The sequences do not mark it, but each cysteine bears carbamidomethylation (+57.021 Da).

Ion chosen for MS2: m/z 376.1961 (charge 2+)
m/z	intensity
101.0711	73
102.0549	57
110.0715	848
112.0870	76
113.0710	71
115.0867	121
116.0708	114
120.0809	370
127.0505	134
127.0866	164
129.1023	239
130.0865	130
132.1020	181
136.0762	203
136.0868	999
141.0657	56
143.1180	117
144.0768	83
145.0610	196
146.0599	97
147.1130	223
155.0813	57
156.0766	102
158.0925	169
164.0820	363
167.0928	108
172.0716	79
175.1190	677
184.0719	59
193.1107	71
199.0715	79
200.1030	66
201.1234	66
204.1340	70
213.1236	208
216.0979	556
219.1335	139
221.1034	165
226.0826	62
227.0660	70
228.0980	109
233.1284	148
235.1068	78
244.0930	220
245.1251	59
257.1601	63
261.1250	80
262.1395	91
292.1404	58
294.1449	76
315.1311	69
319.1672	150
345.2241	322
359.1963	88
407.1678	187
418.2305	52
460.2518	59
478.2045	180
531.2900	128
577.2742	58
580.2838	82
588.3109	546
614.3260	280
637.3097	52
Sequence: (+26.02)-HGADAVR
Match confidence: probable, 85%
Modifications: an acetaldehyde adduct on the N-terminus | Monoisotopic mass: 750.3773 Da | Precursor error: +0.5 ppm | Matched intensity: 48% | Cleavages seen: 6 of 6 | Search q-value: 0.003 | Protein: Dermokine (DMKN, Q6E0U4) | Position in protein: 123-129 | Protein's organism: Homo sapiens
Explained peaks: [(110.07, "H immonium"), (112.09, "R-17 immonium"), (136.09, "a1"), (158.09, "y1-17"), (164.08, "b1"), (175.12, "y1"), (193.11, "a2"), (221.10, "b2"), (244.09, "internal-GAD"), (257.16, "y2-17"), (292.14, "b3"), (315.13, "internal-GADA"), (345.22, "y3"), (407.17, "b4"), (460.25, "y4"), (478.20, "b5"), (531.29, "y5"), (577.27, "b6"), (588.31, "y6")]

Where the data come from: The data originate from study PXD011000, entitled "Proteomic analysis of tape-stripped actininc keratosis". Organism: Homo sapiens. Experimental condition: material: skin stratum corneum (tape strip); clinical group: actinic keratosis lesion. Digestion enzyme: trypsin. The instrument was Q Exactive, and the fragmentation method was HCD.